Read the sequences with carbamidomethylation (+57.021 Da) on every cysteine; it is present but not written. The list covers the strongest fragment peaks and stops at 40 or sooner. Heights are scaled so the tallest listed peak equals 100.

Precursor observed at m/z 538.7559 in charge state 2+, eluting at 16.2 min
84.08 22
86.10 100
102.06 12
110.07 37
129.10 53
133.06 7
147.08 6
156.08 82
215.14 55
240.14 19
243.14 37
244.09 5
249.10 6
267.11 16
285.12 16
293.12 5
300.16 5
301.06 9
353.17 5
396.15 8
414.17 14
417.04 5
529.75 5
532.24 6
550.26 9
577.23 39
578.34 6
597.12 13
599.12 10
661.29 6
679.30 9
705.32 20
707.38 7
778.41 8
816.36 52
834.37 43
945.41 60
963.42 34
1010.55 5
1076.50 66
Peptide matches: {"LEEKYEEH": "99%"}
Modifications: none | Calculated mass: 1075.4822 Da | Share of listed intensity explained: 80% | Backbone bonds with an ion: 7 of 7 | Organism: Schistosoma japonicum
Ion assignments: 84.08 (imm K-NH3); 86.10 (imm L/I); 102.06 (imm E); 110.07 (imm H); 156.08 (y_1); 215.14 (a_2); 243.14 (b_2); 267.11 (y_2-H2O); 285.12 (y_2); 293.12 (internal-YE); 353.17 (y_5++); 396.15 (y_3-H2O); 414.17 (y_3); 529.75 (parent-H2O++); 550.26 (internal-EEKY); 577.23 (y_4); 705.32 (y_5); 816.36 (y_6-H2O); 834.37 (y_6); 945.41 (y_7-H2O); 963.42 (y_7); 1076.50 (parent)

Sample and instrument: Taxonomy: Malus domestica. Recorded for this sample: extract: in-gel chymotrypsin digest. Proteolysis: chymotrypsin. MS used: Q Exactive.